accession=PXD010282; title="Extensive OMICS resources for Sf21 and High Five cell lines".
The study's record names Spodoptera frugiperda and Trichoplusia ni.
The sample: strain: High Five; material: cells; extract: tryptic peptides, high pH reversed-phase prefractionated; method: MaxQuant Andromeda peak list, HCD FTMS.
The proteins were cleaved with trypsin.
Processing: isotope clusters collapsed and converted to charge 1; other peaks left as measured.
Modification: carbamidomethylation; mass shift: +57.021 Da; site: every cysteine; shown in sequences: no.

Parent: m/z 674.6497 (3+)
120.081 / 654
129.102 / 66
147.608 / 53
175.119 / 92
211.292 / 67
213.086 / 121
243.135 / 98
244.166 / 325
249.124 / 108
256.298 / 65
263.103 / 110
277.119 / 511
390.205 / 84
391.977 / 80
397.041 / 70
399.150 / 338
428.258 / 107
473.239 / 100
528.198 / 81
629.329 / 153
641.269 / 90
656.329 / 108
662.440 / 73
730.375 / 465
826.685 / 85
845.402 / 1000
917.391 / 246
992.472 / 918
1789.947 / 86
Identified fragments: y2 (244.166); y6 (629.329); y7 (730.375); y8 (845.402); y9 (992.472); b2 (277.119); b3 (390.205); b8 (917.391); y1-18 (129.102); a2 (249.124); int(PD) (213.086); int(EL) (243.135); int(FD) (263.103); int(PDAD) (399.150); int(PDADE) (528.198); Imm-F (120.081)
Proposed peptide: FELPDADELFDTSNPSPK
Probability correct: 95%
PTMs: none | Intensity explained: 83% | Bond coverage: 8 of 17 | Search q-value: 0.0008 | Protein match: Cytochrome b5 reductase 4 isoform X1 (LOC113492580, A0A7E5VC72) | Residues: 227-244 | Species: Trichoplusia ni | Precursor neutral mass: 2020.927 Da